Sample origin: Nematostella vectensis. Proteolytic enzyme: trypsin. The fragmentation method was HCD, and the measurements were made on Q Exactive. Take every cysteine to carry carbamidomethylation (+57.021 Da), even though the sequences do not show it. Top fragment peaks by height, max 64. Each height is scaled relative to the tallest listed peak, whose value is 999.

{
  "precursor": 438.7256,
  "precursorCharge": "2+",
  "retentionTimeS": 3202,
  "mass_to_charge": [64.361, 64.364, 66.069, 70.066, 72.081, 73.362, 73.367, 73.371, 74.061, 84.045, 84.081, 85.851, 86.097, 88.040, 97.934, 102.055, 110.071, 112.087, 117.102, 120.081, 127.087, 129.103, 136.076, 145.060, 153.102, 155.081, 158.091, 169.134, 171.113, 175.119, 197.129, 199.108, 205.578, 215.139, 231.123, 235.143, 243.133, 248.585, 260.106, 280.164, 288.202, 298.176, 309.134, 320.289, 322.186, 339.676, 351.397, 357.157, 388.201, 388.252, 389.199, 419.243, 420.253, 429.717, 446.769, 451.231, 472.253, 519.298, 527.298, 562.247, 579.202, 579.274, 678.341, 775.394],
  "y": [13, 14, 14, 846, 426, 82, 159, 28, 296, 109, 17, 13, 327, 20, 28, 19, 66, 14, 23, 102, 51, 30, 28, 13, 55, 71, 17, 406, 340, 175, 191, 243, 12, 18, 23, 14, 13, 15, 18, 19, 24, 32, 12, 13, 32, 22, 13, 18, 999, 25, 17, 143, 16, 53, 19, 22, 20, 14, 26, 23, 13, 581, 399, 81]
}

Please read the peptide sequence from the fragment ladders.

At charge 2+, a precursor m/z of 438.7256 gives a neutral mass of 875.437 Da.

Here is the y series, read from the C-terminus and starting from water plus a proton (19.018):
y1 175.119: +156.101 = R
y2 288.202: +113.083 = L/I
y3 419.243: +131.041 = M
y4 579.274: +160.031 = C(+57.02)
y5 678.341: +99.067 = V
y6 775.394: +97.053 = P
Last y -> MH+ (whole peptide): 101.05 = T

The b series goes from the N-terminus, and its starting value is a proton (1.007):
b2 199.108: +198.101 = a gap that could be P + T
b3 298.176: +99.068 = V

The peptide that matches is TPVCMLR, with a calculated mass of 875.436 Da. Note that the steps do not separate L from I.

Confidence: very strong, 99%
Matched peaks:
y1 175.119
y2 288.202
y3 419.243
y4 579.274
y5 678.341
y5(2+) 339.676
y6 775.394
y6(2+) 388.201
b2 199.108
b3 298.176
y1-NH3 158.091
y4-NH3 562.247
b3-H2O 280.164
a1 74.061
a2 171.113
precursor-H2O(2+) 429.717
int. PV-CO 169.134
int. PV 197.129
int. VC 260.106
int. PVC 357.157
P immonium 70.066
V immonium 72.081
L/I immonium 86.097
R-NH3 immonium 112.087